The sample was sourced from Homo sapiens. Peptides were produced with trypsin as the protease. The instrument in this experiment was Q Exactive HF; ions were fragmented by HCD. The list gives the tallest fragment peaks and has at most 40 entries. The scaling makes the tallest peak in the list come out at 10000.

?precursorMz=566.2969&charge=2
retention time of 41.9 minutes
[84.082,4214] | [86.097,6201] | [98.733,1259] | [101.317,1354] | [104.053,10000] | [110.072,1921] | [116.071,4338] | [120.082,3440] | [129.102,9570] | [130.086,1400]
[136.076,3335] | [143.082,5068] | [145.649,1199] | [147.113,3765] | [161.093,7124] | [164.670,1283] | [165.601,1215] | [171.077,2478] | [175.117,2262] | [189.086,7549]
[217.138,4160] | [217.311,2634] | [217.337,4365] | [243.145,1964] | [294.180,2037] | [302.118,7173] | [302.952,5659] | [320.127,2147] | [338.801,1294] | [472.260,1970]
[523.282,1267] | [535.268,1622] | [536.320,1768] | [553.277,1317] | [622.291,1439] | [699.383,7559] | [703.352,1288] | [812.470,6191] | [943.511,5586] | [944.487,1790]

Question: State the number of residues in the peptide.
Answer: It has 9 residues.

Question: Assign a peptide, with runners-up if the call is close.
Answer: STMLYNKFK (prob. 99%)

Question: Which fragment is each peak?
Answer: 147.113 y1 | 294.180 y2 | 536.320 y4 | 699.383 y5 | 812.470 y6 | 943.511 y7 | 472.260 y7++ | 189.086 b2 | 320.127 b3 | 129.102 y1-H2O | 130.086 y1-NH3 | 171.077 b2-H2O | 302.118 b3-H2O | 161.093 a2 | 243.145 int NK | 553.277 int YNKF | 84.082 Imm-K-NH3 | 86.097 Imm-L/I | 104.053 Imm-M | 120.082 Imm-F | 136.076 Imm-Y

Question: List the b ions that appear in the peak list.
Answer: b2 and b3.

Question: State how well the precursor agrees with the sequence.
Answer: Error -0.1 ppm vs. calculated m/z 566.2970.